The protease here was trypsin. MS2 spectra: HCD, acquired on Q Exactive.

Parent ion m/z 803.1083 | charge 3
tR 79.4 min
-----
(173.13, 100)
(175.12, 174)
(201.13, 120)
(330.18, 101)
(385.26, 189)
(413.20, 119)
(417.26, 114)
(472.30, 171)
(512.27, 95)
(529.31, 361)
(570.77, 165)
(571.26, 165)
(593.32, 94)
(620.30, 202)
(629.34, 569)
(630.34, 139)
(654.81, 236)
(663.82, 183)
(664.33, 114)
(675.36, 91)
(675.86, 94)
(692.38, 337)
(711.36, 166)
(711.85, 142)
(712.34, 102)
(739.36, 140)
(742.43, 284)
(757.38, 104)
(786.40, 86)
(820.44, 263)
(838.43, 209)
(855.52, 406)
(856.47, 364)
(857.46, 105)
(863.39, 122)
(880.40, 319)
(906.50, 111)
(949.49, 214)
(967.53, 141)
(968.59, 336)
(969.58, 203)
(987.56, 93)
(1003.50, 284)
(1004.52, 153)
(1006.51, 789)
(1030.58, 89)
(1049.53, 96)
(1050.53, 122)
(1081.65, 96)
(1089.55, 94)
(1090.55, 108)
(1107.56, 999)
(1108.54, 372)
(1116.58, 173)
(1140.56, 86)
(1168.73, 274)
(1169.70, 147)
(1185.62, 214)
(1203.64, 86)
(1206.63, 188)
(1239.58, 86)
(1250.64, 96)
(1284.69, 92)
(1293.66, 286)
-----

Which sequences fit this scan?
QNGRDPPDPYVSLLLLPDKNR, 99%

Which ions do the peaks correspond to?
629.34: y5, 855.52: y7, 968.59: y8, 880.40: b8, 742.43: y6, 1168.73: y10, 654.81: b12-H2O^2, 620.30: b11^2, 663.82: b12^2, 175.12: y1, 711.36: b13-H2O^2, 571.26: b5, 570.77: b10^2, 711.85: b13-NH3^2, 967.53: y17-H2O^2, 417.26: y3, 1239.58: b11
Probably mixed in: FQHVGTSVFLSVTGEQYGSPIR (3+, m/z 803.76): 385.26: y3, 512.27: b4, 529.31: y5, 692.38: y6, 820.44: y7, 949.49: y8, 1006.51: y9, 1107.56: y10, 1206.63: y11, 1293.66: y12